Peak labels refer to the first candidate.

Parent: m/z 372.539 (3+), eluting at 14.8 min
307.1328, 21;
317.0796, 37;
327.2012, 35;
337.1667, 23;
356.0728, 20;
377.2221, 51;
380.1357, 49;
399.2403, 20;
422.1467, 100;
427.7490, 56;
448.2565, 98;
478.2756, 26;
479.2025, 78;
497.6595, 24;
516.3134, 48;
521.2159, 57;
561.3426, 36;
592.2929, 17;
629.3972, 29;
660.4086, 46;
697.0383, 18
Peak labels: y3 377.22; y4 448.26; y5 561.34; y6 660.41; y7++ 399.24; y8++ 427.75
Hits:
- NFGHVLAVMK (very strong)
Calculated mass: 1114.5957 Da; Intensity explained: 35%; Order not fixed by the main ion series: N1-F2, V8-K10

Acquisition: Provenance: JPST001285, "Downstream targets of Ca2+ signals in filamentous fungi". Recorded for this sample: organism: Aspergillus nidulans. The proteins were cleaved with trypsin. MS/MS on Q Exactive, fragmentation by HCD.